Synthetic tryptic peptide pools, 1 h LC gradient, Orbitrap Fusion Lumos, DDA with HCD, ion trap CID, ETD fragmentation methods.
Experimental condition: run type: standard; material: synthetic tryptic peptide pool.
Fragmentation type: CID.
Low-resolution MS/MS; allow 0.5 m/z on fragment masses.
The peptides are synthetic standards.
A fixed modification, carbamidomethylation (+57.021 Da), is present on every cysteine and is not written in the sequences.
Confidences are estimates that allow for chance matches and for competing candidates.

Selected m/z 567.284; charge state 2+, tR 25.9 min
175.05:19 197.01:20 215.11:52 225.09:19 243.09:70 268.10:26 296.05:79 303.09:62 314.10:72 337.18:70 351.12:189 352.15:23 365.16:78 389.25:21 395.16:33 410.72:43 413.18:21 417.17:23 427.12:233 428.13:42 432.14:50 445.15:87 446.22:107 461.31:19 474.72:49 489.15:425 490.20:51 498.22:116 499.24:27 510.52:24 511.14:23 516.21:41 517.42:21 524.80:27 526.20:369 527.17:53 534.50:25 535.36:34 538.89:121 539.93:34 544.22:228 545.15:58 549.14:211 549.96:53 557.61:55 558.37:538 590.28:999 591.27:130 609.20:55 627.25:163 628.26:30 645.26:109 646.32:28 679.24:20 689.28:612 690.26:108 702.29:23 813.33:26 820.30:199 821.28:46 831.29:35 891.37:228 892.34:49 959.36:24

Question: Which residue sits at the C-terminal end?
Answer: Arginine, symbol R.

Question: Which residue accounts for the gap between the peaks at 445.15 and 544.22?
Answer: A difference of 99.07 is observed; it matches valine (V), residue mass 99.07.

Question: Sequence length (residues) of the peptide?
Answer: Residue count: 10.

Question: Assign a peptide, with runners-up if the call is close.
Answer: ELAMVTGEQR
Reliability: almost certain, 99%

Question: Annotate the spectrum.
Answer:
- y1, 175.05
- a2, 215.11
- b2-H2O, 225.09
- b2, 243.09
- b3-H2O, 296.05
- y2, 303.09
- b3, 314.10
- y7 2+, 410.72
- a4, 417.17
- b4-H2O, 427.12
- y3, 432.14
- b4, 445.15
- y8 2+, 446.22
- y4, 489.15
- y4 13C, 490.20
- a5, 516.21
- b5-H2O, 526.20
- b5-H2O 13C, 527.17
- b5, 544.22
- b5 13C, 545.15
- precursor-H2O 2+, 558.37
- y5, 590.28
- y5 13C, 591.27
- b6-H2O, 627.25
- b6-H2O 13C, 628.26
- b6, 645.26
- b6 13C, 646.32
- y6, 689.28
- y6 13C, 690.26
- b7, 702.29
- b8-H2O, 813.33
- y7, 820.30
- y7 13C, 821.28
- b8, 831.29
- y8, 891.37
- y8 13C, 892.34
- b9, 959.36

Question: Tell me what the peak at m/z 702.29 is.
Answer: m/z: 702.29 | Ion: b7 | Description: the first 7 residues (ELAMVTG), charge 1+